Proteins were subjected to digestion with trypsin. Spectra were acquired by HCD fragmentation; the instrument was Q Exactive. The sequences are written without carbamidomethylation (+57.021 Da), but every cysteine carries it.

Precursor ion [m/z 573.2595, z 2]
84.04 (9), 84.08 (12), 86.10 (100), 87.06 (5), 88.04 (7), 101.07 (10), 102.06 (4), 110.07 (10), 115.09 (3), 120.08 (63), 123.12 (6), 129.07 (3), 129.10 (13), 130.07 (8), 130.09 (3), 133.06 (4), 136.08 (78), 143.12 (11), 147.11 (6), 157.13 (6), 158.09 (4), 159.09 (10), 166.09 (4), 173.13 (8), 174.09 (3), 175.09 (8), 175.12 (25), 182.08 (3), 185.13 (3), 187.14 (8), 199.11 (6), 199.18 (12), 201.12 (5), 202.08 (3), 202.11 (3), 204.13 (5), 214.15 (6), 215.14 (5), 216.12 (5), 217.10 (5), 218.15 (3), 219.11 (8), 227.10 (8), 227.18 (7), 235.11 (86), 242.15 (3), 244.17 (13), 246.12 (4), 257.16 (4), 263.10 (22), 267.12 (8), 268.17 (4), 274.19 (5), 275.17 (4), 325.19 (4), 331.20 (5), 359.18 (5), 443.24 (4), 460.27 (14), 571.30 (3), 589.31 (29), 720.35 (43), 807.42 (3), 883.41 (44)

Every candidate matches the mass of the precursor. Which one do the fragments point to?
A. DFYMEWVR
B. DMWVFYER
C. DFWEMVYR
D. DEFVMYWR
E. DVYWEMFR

The answer is A. b and y ions matched in the spectrum: 7 for A, 1 for B, 3 for C, 1 for D and 1 for E.

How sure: 99%
Explained peaks: 235.11 is a2 | 136.08 is imm Y | 120.08 is imm F | 883.41 is y6 | 720.35 is y5 | 589.31 is y4 | 175.12 is y1 | 263.10 is b2 | 460.27 is y3 | 159.09 is imm W | 84.04 is imm E-18 | 88.04 is a1 | 274.19 is y2 | 443.24 is y3-17 | 102.06 is imm E | 158.09 is y1-17 | 257.16 is y2-17 | 571.30 is y4-18